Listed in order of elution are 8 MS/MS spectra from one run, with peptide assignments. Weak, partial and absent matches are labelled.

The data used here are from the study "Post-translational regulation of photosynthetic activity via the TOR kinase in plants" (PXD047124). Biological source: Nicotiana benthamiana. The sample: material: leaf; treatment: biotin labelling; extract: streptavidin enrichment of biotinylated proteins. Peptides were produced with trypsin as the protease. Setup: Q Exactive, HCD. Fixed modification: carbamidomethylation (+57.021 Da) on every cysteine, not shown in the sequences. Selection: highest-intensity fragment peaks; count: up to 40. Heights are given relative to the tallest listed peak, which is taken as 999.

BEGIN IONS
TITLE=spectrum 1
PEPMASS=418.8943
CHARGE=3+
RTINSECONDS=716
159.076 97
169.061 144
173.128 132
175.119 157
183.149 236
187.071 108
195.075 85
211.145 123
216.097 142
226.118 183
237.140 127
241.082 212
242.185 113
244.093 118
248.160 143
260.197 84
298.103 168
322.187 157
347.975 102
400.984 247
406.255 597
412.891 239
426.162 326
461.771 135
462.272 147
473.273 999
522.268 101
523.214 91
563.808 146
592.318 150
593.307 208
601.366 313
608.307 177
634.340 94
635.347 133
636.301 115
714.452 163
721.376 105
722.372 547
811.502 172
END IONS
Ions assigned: int(GE-CO) at 159.08; b2-NH3 at 169.06; int(PL-CO) at 183.15; int(GE) at 187.07; int(PL) at 211.15; int(PQ) at 226.12; y4 2+ at 237.14; int(LK) at 242.19; y2 at 248.16; b3-NH3 at 298.10; y7 2+ at 406.26; p-H2O 3+ at 412.89; b4-H2O at 426.16; y8-H2O 2+ at 461.77; y8-H2O 2+ iso1 at 462.27; y4 at 473.27; b5-H2O at 523.21; y10 2+ at 563.81; y5 at 601.37; b6-H2O at 636.30; y6 at 714.45; y7 at 811.50
Plausible peptides:
1. QGEEPLKPQTK, 99%
Precursor error: -0.4 ppm | Cleavages seen: 6 of 10 | Source protein: Protein NOI4-like (LOC107803671, A0A1S4B268) | Order taken from the database: G2-E4, P8-Q9, T10-K11

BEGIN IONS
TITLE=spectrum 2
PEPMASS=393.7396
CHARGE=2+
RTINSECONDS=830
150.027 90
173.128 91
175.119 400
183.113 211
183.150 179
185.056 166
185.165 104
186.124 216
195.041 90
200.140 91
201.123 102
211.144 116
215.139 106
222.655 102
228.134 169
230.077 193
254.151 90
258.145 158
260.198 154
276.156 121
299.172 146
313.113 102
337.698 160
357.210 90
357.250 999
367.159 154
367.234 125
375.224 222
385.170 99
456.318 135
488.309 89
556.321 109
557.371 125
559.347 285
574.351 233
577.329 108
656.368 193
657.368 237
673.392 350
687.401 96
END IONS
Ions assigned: a2 at 200.14; b2 at 228.13; y2-H2O at 258.15; y2 at 276.16; b3 at 299.17; y3-H2O at 357.21; y3 at 375.22; y4 at 488.31; y5 at 559.35; y6-NH3 at 656.37; y6 at 673.39
Plausible peptides:
1. LNALVEK, 85%
Precursor error: -0.1 ppm | Cleavages seen: 5 of 6 | Order taken from the database: E6-K7

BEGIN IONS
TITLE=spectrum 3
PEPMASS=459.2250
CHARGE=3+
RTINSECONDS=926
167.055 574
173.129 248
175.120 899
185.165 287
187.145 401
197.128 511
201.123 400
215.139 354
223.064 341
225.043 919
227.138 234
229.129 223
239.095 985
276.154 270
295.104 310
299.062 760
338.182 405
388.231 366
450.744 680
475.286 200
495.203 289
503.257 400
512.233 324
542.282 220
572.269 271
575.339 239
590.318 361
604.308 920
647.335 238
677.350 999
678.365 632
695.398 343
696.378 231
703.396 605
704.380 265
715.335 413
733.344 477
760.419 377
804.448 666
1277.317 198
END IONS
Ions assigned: y1 at 175.12; y3 at 388.23; y4 at 503.26; b4-H2O at 512.23; y5 at 604.31; y6-H2O at 715.34; y6 at 733.34
Plausible peptides:
1. QHTYIETDNVR, 99%
Precursor error: +0.3 ppm | Cleavages seen: 5 of 10 | Order taken from the database: Q1-I5, N9-V10

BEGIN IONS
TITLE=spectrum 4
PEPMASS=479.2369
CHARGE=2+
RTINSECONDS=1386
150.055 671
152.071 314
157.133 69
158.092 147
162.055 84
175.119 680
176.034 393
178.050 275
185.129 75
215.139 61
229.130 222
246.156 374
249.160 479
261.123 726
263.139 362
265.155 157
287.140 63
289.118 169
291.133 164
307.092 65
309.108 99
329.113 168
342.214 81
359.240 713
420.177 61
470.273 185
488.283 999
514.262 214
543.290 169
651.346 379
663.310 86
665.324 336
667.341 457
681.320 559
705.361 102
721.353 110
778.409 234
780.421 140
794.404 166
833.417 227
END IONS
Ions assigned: no assignments
Plausible peptides: no peptide assigned

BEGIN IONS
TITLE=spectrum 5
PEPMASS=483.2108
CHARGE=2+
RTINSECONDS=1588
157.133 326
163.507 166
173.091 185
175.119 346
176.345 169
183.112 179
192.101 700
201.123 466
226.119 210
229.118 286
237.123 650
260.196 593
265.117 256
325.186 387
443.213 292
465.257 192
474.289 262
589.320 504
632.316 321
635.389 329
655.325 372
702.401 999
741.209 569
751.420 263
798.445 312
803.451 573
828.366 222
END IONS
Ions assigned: no assignments
Plausible peptides: unassigned

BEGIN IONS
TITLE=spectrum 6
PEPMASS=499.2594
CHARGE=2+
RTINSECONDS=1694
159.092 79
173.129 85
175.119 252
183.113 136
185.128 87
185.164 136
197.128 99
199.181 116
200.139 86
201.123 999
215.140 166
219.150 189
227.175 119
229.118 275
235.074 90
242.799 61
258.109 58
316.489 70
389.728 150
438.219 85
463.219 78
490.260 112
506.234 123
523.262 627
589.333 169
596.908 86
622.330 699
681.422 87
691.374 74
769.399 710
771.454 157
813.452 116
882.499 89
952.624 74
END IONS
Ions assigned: y1 at 175.12; a2 at 201.12; b2 at 229.12; y4-NH3 at 506.23; y4 at 523.26; y5 at 622.33; y6 at 769.40
Plausible peptides:
1. DLFVNYAR, 95%
Precursor error: +1.4 ppm | Cleavages seen: 4 of 7 | Order taken from the database: D1-L2, N5-A7

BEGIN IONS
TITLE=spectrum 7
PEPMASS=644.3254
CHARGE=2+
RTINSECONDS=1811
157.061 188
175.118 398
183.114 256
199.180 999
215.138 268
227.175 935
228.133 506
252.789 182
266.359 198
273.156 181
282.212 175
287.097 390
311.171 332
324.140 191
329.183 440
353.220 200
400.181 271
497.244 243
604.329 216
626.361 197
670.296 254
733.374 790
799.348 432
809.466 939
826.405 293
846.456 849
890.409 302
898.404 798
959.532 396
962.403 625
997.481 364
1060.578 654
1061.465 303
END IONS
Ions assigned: y1 at 175.12; a2 at 199.18; b2 at 227.18; y6 2+ at 400.18; y5 at 670.30; y6 at 799.35; y7-CH4SO at 898.40; y7 at 962.40; y8 at 1061.47
Plausible peptides:
1. LLVYEFM[Oxidation]SNR, 80%

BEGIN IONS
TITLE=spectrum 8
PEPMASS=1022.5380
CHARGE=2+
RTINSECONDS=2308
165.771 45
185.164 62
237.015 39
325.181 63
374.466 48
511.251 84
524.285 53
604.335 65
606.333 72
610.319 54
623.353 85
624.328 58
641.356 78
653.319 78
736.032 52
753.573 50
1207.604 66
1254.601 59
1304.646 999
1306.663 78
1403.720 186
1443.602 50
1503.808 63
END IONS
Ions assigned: a2 at 185.16; b6-H2O at 524.29; y5 at 604.34; b7-H2O at 623.35; b7-NH3 at 624.33; b7 at 641.36; y11 at 1207.60; y12 at 1304.65; y13 at 1403.72
Plausible peptides:
1. VIANGSVVPGADNVFQSLEK, 60%